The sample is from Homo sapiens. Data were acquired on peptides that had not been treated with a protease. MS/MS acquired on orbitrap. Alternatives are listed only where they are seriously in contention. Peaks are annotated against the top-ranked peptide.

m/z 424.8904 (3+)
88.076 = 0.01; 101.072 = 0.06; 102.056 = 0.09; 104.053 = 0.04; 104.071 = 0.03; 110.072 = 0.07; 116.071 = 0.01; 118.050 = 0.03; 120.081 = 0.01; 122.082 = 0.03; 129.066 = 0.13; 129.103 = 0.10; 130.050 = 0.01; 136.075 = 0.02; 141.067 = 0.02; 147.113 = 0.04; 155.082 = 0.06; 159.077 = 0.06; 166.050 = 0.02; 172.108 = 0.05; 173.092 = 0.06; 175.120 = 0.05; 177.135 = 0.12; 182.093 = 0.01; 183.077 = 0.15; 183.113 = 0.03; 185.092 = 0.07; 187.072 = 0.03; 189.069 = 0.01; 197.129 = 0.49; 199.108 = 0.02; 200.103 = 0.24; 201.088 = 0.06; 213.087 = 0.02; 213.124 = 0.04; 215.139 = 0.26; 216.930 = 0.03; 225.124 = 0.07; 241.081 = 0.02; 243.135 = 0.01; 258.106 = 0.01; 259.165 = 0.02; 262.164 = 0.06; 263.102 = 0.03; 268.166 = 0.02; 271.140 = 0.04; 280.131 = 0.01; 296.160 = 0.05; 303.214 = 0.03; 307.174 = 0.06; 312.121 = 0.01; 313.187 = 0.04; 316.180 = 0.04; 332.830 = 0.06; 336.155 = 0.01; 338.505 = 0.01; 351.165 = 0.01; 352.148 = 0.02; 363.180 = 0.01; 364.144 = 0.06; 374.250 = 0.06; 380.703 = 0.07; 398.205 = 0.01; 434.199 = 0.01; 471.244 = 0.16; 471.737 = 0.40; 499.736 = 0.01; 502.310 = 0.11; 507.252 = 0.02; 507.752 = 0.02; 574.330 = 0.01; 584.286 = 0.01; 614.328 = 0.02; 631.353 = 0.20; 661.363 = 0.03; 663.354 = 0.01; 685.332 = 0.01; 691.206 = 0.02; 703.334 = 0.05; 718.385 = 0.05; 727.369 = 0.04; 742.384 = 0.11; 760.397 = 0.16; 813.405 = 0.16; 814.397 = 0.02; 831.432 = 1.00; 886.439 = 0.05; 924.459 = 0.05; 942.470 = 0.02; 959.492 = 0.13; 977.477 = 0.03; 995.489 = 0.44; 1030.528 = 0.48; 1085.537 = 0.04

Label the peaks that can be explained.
[(101.072, "immonium Q"), (102.056, "a1"), (129.103, "y1-H2O"), (147.113, "y1"), (172.108, "internal-AQ-CO"), (173.092, "internal-AE-CO"), (183.077, "internal-AE-H2O"), (200.103, "internal-AQ"), (201.088, "internal-AE"), (215.139, "a2"), (225.124, "b2-H2O"), (243.135, "b2"), (271.140, "internal-AQA"), (296.160, "b3-H2O"), (303.214, "y2"), (307.174, "y5-H2O^2"), (313.187, "internal-IAQ"), (316.180, "y5^2"), (374.250, "y3"), (380.703, "y6^2"), (471.244, "y8-H2O^2"), (471.737, "y8-NH3^2"), (502.310, "y4"), (507.252, "y9-NH3^2"), (614.328, "y5-NH3"), (631.353, "y5"), (742.384, "y6-H2O"), (760.397, "y6"), (831.432, "y7"), (942.470, "y8-NH3"), (959.492, "y8"), (1030.528, "y9")]

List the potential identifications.
EIAQAEEQARK
Estimated probability: 99%

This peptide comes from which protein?
SWI/SNF-related matrix-associated actin-dependent regulator of chromatin subfamily E member 1 (SMARCE1, Q969G3), residues 288 to 298.

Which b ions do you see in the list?
b2.